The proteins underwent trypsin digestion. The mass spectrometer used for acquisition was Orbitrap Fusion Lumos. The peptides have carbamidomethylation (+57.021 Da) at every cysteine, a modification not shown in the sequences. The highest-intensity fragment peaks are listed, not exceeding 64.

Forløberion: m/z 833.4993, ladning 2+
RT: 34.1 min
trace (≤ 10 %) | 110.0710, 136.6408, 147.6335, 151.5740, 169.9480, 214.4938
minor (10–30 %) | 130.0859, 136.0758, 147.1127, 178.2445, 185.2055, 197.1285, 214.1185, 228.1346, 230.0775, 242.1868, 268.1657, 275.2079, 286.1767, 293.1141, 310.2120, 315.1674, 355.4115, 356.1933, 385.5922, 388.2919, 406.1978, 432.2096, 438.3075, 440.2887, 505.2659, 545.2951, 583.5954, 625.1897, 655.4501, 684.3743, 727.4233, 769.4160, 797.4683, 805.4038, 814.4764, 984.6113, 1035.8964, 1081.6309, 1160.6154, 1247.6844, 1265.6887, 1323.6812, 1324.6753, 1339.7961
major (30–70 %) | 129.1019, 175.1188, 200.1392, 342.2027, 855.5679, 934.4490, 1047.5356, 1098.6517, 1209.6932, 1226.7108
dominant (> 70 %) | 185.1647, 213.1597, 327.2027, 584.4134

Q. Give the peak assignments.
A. y1 147.1127 | y2 275.2079 | y3 388.2919 | y5 584.4134 | y6 655.4501 | y8 855.5679 | y9 984.6113 | y10 1098.6517 | y11 1226.7108 | y12 1339.7961 | y13++ 727.4233 | b2 213.1597 | b3 327.2027 | b4 440.2887 | y1-H2O 129.1019 | y1-NH3 130.0859 | y10-NH3 1081.6309 | y11-NH3 1209.6932 | a2 185.1647 | internal PV 197.1285 | internal NI-CO 200.1392 | internal VN 214.1185 | internal NI 228.1346 | internal IK 242.1868 | internal APV 268.1657 | internal PVI 310.2120 | internal NIQ 356.1933 | internal PVIK 438.3075

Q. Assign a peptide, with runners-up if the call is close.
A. IVNIQNESLAPVIKK
Match probability: 99%
Likely interfering peptide: VIEYLLEDENKTAK [z=2] - b3 342.2027 | b4 505.2659 | y7 805.4038 | y8 934.4490 | y9 1047.5356 | y10 1160.6154 | y11 1323.6812